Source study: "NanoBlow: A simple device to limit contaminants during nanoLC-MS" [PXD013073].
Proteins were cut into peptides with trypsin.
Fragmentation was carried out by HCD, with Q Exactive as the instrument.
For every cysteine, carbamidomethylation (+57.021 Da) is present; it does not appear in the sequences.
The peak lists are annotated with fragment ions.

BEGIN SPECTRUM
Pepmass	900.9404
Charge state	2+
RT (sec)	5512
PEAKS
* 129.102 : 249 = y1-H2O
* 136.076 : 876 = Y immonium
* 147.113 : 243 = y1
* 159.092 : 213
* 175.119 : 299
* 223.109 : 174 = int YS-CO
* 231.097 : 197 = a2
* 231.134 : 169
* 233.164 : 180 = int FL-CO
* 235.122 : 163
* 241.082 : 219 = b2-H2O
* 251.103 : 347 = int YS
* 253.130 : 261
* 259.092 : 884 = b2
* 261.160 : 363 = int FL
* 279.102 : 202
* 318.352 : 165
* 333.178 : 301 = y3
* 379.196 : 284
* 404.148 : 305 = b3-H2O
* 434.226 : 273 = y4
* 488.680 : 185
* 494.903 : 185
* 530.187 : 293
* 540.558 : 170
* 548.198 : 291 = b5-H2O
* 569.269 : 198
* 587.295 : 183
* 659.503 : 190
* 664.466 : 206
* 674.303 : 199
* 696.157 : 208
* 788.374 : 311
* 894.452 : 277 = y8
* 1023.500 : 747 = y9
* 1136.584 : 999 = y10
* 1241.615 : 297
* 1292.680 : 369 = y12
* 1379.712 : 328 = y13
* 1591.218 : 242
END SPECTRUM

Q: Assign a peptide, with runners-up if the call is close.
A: {"EEYSGVIEEFLATGEK": "99%"}